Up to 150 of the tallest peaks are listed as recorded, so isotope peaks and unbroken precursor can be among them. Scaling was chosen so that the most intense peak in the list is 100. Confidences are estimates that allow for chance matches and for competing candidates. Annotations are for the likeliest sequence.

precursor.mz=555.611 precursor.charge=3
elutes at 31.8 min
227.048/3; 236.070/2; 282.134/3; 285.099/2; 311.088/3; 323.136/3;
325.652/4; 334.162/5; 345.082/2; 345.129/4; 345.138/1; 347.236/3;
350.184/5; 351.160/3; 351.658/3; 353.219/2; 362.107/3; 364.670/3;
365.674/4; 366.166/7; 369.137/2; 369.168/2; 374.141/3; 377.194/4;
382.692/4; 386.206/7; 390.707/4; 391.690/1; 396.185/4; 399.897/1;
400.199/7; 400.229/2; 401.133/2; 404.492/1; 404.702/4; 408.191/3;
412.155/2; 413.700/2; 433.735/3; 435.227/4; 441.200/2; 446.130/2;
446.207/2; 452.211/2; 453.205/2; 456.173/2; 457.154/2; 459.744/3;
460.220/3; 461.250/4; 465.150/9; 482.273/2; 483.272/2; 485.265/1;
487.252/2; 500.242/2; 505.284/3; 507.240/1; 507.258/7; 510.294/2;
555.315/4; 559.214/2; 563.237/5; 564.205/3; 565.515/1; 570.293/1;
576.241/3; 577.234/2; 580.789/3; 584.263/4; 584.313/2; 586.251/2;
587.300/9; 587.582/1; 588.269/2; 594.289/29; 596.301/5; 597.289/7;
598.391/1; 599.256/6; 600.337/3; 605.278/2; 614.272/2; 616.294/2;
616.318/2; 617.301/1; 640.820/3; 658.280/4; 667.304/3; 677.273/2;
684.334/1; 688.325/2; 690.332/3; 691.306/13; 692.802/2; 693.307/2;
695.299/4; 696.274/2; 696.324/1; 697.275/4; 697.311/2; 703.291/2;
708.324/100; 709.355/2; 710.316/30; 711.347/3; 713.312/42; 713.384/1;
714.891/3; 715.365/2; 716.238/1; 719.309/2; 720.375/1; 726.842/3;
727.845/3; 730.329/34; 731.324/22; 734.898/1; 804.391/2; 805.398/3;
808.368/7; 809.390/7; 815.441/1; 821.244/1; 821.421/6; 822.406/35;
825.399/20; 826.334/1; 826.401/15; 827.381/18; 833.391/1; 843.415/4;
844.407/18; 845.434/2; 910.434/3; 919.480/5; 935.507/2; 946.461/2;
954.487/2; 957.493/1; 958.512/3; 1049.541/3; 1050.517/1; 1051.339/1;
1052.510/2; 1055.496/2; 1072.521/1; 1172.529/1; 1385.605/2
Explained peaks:
y3 347.236
y4 507.258
y5 594.289
y6 708.324
y7 821.421
y9 1049.541
b3 386.206
b4 487.252
b5 616.294
b6 731.324
b6++ 366.166
b7 844.407
b8 957.493
b12++ 710.316
y6-H2O 690.332
y6-NH3 691.306
y7-NH3 804.391
y10-H2O++ 580.789
y12-NH3++ 696.324
b5-NH3 599.256
b6-H2O 713.312
b7-NH3 827.381
b7-H2O++ 413.700
b5 M+1 617.301
Ranked matches:
1. QKETQ(+0.98)DLLNSC(+57.02)TVK: fairly high, 95%
Mods: deamidation on Q5 and carbamidomethylation on C11; Formula: C68H117N19O27S; Monoisotopic mass: 1663.8087 Da; Backbone bonds with an ion: 10 of 13; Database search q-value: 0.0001; Measured neutral mass: 1663.811 Da; Order not shown by the fragments: Q1-E3, V13-K14

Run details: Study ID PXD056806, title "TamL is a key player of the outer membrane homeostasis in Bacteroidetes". Derived from Flavobacterium johnsoniae. Recorded for this sample: medium: CYE medium. The sample was digested using trypsin. These spectra were measured on timsTOF Pro.